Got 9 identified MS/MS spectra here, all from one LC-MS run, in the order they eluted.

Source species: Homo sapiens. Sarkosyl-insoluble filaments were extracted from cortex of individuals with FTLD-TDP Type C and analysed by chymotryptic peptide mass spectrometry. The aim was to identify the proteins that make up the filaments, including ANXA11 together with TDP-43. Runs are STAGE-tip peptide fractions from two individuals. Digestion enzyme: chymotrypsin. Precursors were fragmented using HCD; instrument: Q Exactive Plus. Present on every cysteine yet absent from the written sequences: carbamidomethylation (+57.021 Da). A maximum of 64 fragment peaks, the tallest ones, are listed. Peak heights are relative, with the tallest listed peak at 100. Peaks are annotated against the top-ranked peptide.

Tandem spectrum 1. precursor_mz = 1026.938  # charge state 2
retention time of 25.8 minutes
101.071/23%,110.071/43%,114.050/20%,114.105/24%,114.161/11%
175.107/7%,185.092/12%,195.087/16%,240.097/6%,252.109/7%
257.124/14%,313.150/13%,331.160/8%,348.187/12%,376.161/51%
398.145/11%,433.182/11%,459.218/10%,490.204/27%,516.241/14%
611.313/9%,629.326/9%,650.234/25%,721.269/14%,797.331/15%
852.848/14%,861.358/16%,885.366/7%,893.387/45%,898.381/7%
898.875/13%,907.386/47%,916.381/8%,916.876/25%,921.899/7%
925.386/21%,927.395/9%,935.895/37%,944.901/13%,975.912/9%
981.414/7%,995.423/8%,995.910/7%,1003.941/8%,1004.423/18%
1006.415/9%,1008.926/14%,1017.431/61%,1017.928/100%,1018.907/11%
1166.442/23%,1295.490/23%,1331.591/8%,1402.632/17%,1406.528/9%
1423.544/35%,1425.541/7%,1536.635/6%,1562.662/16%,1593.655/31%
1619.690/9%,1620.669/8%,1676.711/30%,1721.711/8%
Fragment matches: prec-17^2 = 1017.928 | prec-18^2 = 1017.431 | y3 = 376.161 | b16^2 = 907.386 | immonium H = 110.071 | b17^2 = 935.895 | y12 = 1423.544 | y14 = 1593.655 | b15 = 1676.711 | y5 = 490.204 | y6 = 650.234 | y16-17^2 = 916.876 | immonium Q = 101.071 | y10 = 1166.442 | y11 = 1295.490 | y16^2 = 925.386 | b12 = 1402.632 | b13 = 1562.662 | int. GH = 195.087 | y15^2 = 861.358 | y14^2 = 797.331 | y7 = 721.269 | int. QQ = 257.124 | y15-17^2 = 852.848 | b5 = 516.241 | b3-18 = 313.150 | b16-17^2 = 898.875 | b2-18 = 185.092 | y4 = 433.182 | b4 = 459.218 | y12-17 = 1406.528 | b6 = 629.326 | y17^2 = 975.912 | y9 = 1006.415 | b6-18 = 611.313 | b14 = 1619.690 | y15 = 1721.711 | b3 = 331.160 | b11 = 1331.591 | y16-18^2 = 916.381 | b16-18^2 = 898.381 | a2 = 175.107 | int. GGH = 252.109 | y13 = 1536.635
Match: TTQQGIQECREACGGHGY with an M+1 precursor 99%
Mods: only the fixed ones; Species: Homo sapiens; Observed mass: 2051.861 Da (M+1 peak); Order not fixed by the main ion series: R10-E11

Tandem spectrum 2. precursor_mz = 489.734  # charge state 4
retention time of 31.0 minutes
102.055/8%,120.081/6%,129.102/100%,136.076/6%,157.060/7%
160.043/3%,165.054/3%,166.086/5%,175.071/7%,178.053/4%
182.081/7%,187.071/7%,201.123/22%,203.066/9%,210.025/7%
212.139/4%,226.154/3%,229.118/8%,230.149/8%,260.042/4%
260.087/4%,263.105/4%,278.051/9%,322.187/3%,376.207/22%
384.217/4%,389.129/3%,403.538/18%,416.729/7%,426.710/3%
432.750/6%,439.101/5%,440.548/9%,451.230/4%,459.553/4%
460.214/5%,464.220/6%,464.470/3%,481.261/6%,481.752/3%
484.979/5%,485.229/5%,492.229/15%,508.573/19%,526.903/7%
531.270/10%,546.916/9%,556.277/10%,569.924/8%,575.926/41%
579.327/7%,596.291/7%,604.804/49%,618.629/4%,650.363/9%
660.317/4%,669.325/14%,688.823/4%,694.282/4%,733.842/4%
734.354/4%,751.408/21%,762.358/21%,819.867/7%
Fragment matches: y10^2 = 604.804 | y15^3 = 575.926 | y13^2 = 762.358 | y13^3 = 508.573 | y10^3 = 403.538 | y8^2 = 492.229 | y11^2 = 669.325 | y9^2 = 556.277 | y14^3 = 546.916 | int. SN[Deamidated] = 203.066 | immonium E = 102.055 | b2 = 230.149 | y10-17^2 = 596.291 | int. SN[Deamidated]-28 = 175.071 | int. GE = 187.071 | y14^2 = 819.867 | immonium F = 120.081 | y16^4 = 464.220 | prec-17^4 = 485.229 | prec-18^4 = 484.979 | y1 = 166.086 | b2-18 = 212.139 | y11-18^2 = 660.317 | y12^2 = 733.842 | int. SN[Deamidated]G = 260.087 | y3 = 451.230 | y16^3 = 618.629 | int. SN[Deamidated]GE = 389.129 | int. PK = 226.154 | y16^4+i = 464.470 | y7^2 = 426.710 | y2 = 322.187
Match: TKSN[Deamidated]GEEPKMGGRMERF with an M+1 precursor 90%
Mods: deamidation on N4; Species: Homo sapiens; Observed mass: 1954.907 Da (M+1 peak); Order not fixed by the main ion series: G11-M14

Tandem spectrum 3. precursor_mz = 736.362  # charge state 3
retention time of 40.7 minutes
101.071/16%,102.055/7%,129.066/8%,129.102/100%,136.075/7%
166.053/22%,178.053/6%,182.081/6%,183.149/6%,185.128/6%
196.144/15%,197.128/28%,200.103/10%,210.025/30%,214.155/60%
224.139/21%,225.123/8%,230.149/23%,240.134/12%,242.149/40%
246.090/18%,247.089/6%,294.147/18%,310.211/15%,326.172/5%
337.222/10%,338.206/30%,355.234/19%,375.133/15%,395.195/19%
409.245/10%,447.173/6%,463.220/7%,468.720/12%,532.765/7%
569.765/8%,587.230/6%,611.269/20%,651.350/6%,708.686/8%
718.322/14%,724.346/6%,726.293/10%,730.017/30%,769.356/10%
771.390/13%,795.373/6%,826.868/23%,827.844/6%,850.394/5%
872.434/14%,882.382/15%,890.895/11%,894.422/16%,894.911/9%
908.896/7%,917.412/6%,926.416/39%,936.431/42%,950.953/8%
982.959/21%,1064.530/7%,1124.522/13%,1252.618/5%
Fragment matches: a2 = 214.155 | y8 = 936.431 | b2 = 242.149 | y16^2 = 926.416 | b3-17 = 338.206 | prec-18^3 = 730.017 | y14^2 = 826.868 | y2-64 = 230.149 | y1 = 166.053 | b2-18 = 224.139 | y17^2 = 982.959 | y5 = 611.269 | y3 = 395.195 | b3 = 355.234 | y2 = 294.147 | b8-18 = 894.422 | a1 = 101.071 | y15-17^2 = 882.382 | y8-64 = 872.434 | b10-18 = 1124.522 | y8^2 = 468.720 | y15^2 = 890.895 | int. AQ = 200.103 | b3-18 = 337.222 | y6 = 726.293 | y13^2 = 769.356 | b4-17 = 409.245 | y17-64^2 = 950.953 | b2-17 = 225.123 | y9 = 1064.530 | immonium E = 102.055 | y9^2 = 532.765 | b6-18 = 651.350 | int. IA = 185.128 | y16-18^2 = 917.412 | int. PID = 326.172 | b11-18 = 1252.618
Match: QLIAQDNETEKPIDSETKM[Oxidation] with an M+1 precursor 90%
Mods: oxidation on M19; Species: Homo sapiens; Observed mass: 2206.064 Da (M+1 peak); Order not fixed by the main ion series: Q1-L2, N7-E10, P12-I13, S15-E16

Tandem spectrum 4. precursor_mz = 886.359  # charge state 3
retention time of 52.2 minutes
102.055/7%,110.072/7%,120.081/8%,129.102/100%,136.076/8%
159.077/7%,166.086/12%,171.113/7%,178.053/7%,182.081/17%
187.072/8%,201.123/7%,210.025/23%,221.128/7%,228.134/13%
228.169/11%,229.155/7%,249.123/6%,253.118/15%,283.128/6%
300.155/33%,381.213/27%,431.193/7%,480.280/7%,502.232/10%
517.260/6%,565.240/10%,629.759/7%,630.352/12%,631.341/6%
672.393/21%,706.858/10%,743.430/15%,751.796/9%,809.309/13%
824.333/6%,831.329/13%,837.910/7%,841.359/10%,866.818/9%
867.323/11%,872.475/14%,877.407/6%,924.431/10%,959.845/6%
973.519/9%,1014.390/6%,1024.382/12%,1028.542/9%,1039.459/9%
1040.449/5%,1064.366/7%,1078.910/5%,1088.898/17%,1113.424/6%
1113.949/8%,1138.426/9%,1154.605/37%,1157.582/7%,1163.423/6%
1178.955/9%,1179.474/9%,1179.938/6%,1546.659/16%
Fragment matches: b3 = 300.155 | y3 = 381.213 | b19^2 = 1088.898 | y2 = 253.118 | b14^2 = 809.309 | y1 = 166.086 | b18^2 = 1024.382 | b15^2+i = 867.323 | b10^2 = 565.240 | y8 = 924.431 | b5 = 502.232 | b15^2 = 866.818 | b13^2 = 751.796 | y9 = 1039.459 | b20^2 = 1138.426 | y20^2 = 1178.955 | b2 = 187.072 | immonium F = 120.081 | a2 = 159.077 | b4 = 431.193 | immonium H = 110.072 | y4 = 480.280 | b11^2 = 629.759 | immonium E = 102.055 | b17^2 = 959.845 | y19^2 = 1113.424
Match: ADIMAKSCHDEEDDDGEEEVKSF with an M+1 precursor 99%
Mods: only the fixed ones; Species: Homo sapiens; Observed mass: 2656.055 Da (M+1 peak); Order not fixed by the main ion series: A1-D2, K6-D10, E12-D13, G16-E17

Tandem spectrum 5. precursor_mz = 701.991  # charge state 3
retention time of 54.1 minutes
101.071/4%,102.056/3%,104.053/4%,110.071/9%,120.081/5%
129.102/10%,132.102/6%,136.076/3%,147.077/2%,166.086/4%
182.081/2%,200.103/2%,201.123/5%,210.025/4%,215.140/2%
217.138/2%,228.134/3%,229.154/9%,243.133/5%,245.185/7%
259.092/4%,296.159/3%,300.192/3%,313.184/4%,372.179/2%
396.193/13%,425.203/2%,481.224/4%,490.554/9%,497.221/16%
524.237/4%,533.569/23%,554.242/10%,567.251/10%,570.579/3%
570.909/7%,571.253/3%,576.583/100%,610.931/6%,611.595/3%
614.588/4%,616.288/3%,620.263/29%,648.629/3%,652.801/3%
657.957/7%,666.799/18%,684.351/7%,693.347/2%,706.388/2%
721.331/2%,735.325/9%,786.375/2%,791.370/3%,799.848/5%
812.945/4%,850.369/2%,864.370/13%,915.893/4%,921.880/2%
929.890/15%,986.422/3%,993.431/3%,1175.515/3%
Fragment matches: b11^2 = 666.799 | b8^2 = 497.221 | b15^2 = 929.890 | b14^2 = 864.370 | b6^2 = 396.193 | b9^2 = 554.242 | immonium H = 110.071 | b12^2 = 735.325 | y2 = 245.185 | y1 = 132.102 | b13^2 = 799.848 | immonium M = 104.053 | immonium Q = 101.071 | b6 = 791.370 | immonium Y = 136.076 | immonium E = 102.056 | b8 = 993.431 | b16^2 = 986.422
Match: RREAYDSDNPQHEEMLL with an M+1 precursor 99%
Mods: none; Species: Homo sapiens; Observed mass: 2102.951 Da (M+1 peak); Order not fixed by the main ion series: R1-D6, S7-D8, P10-Q11

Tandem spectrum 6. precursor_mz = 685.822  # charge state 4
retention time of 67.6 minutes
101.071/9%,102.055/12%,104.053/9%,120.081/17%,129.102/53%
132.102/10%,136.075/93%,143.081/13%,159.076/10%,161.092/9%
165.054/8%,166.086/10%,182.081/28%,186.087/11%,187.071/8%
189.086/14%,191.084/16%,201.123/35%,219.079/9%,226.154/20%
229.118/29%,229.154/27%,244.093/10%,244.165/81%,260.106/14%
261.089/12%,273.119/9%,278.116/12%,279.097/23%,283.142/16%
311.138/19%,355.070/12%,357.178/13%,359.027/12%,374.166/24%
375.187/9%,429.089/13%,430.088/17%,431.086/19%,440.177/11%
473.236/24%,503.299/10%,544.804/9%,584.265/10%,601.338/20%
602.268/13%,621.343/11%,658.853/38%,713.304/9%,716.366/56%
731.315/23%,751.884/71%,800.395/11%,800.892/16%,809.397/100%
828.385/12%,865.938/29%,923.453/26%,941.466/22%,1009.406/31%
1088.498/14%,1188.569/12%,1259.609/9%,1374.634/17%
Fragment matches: y14^2 = 809.397 | immonium Y = 136.075 | y2 = 244.165 | y13^2 = 751.884 | y12^2 = 716.366 | y1-18 = 129.102 | y11^2 = 658.853 | int. VE-28 = 201.123 | b9 = 1009.406 | int. VE = 229.118 | y15^2 = 865.938 | y16^2 = 923.453 | b4 = 374.166 | b5 = 473.236 | int. YD = 279.097 | b7 = 731.315 | y2-18 = 226.154 | y10^2 = 601.338 | y14-18^2+i = 800.892 | b2 = 189.086 | int. QVE = 357.178 | int. EM = 261.089 | immonium E = 102.055 | y14-18^2 = 800.395 | int. GQ = 186.087 | int. DA-28 = 159.076 | y4 = 503.299 | b6-18 = 584.265 | b7-18 = 713.304 | int. SGQ = 273.119 | a2 = 161.092 | immonium M = 104.053 | immonium Q = 101.071 | int. DA = 187.071
Match: TSGQVEEYDLDADDINSRVEMKPK with an M+1 precursor 99%
Mods: none; Species: Homo sapiens; Observed mass: 2739.259 Da (M+1 peak); Order not fixed by the main ion series: T1-S2, G3-Q4, I15-E20, M21-K22, P23-K24

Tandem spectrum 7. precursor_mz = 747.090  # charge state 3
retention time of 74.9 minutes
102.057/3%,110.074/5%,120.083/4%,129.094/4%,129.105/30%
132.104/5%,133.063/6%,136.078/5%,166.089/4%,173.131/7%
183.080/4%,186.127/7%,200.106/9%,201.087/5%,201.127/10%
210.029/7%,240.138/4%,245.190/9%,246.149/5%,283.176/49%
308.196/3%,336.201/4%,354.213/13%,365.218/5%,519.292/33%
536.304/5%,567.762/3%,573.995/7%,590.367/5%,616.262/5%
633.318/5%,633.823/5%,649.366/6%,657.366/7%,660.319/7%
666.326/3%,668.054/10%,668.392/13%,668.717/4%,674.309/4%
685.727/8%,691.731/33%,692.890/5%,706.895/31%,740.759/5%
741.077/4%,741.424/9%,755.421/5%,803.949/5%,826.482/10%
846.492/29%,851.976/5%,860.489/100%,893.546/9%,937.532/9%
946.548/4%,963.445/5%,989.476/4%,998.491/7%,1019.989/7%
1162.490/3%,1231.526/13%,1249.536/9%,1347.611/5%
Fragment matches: b15^2 = 860.489 | int. PGK = 283.176 | y5 = 519.292 | b12^2 = 706.895 | int. PGKA = 354.213 | y8 = 826.482 | b17^2 = 937.532 | b11^2 = 657.366 | y3 = 365.218 | b13^2 = 755.421 | b15-17^2 = 851.976 | b14^2 = 803.949 | prec-18^3 = 740.759 | int. PPLPGK = 590.367 | immonium F = 120.083 | y1 = 166.089 | prec-17^3 = 741.077 | int. PPL = 308.196
Match: RSELERESKVVVPPLPGKAF with an M+1 precursor 90%
Mods: none; Species: Homo sapiens; Observed mass: 2238.248 Da (M+1 peak); Order not fixed by the main ion series: R1-V11, P16-G17, K18-A19

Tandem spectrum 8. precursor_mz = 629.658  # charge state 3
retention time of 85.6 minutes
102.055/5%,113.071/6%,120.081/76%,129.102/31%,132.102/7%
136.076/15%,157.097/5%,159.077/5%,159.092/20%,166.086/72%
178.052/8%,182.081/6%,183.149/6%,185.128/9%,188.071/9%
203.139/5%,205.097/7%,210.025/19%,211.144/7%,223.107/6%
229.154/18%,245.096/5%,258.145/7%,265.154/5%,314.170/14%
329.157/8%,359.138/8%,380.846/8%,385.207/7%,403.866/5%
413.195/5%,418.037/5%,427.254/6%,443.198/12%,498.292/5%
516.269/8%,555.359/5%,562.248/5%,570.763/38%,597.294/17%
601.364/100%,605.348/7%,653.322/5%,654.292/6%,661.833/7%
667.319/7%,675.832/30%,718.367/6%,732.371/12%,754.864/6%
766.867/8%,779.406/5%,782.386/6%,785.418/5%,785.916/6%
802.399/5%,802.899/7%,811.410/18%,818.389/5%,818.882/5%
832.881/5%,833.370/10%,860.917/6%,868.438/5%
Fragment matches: immonium F = 120.081 | y1 = 166.086 | b10^2 = 570.763 | b12^2 = 675.832 | b15^2 = 811.410 | b4 = 443.198 | b13^2 = 732.371 | b3 = 329.157 | int. PM[Oxidation]N = 359.138 | int. TGV = 258.145 | b12-17^2 = 667.319 | b15-17^2 = 802.899 | b6 = 654.292 | b7 = 782.386 | y14^2 = 779.406 | y2 = 265.154 | b10-17^2 = 562.248 | b15-18^2 = 802.399
Match: RGDNPNKPM[Oxidation]NPLITGVF with an M+1 precursor 99%
Mods: oxidation on M9; Species: Homo sapiens; Observed mass: 1885.952 Da (M+1 peak); Order not fixed by the main ion series: R1-D3, P5-N6, P8-N10, P11-L12, T14-G15

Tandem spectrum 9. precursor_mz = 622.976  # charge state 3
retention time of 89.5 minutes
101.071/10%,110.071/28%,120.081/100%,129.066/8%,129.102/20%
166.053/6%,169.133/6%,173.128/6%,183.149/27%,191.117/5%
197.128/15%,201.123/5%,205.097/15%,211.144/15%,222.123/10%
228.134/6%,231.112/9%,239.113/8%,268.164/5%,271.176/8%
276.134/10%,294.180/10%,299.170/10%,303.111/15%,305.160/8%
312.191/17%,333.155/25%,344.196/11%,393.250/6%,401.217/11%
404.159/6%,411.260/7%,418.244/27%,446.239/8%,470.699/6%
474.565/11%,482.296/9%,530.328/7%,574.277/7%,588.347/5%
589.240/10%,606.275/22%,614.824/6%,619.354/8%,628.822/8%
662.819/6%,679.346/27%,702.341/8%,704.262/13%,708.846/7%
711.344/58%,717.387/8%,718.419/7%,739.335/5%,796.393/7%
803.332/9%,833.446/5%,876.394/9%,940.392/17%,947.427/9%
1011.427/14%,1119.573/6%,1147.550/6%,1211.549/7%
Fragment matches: immonium F = 120.081 | y13^2 = 711.344 | immonium H = 110.071 | y13-64^2 = 679.346 | int. LP-28 = 183.149 | a5 = 418.244 | b4 = 333.155 | y11^2 = 606.275 | y8 = 940.392 | int. PIT = 312.191 | int. LP = 211.144 | int. FG = 205.097 | y2 = 303.111 | y9 = 1011.427 | y6 = 704.262 | y5 = 589.240 | b3 = 276.134 | int. PIT-18 = 294.180 | a2 = 101.071 | y7 = 803.332 | int. PITVA = 482.296 | y8-64 = 876.394 | y9-64 = 947.427 | y13-18^2 = 702.341 | int. PITVAH = 619.354 | a4 = 305.160 | y2-64 = 239.113 | b2 = 129.066 | b5 = 446.239 | int. PITV = 411.260 | y11 = 1211.549 | y15^2 = 796.393 | y11-64^2 = 574.277 | y1 = 166.053 | y12^2 = 662.819 | y3 = 404.159 | int. TV-28 = 173.128 | y8^2 = 470.699 | y11-64 = 1147.550 | int. TV = 201.123 | y7-64 = 739.335 | int. GLP = 268.164
Match: GAFGLPITVAHVDGQTHM[Oxidation] 99%
Mods: oxidation on M18; Species: Homo sapiens; Observed mass: 1865.906 Da; Order not fixed by the main ion series: G1-A2, T8-V9, G14-Q15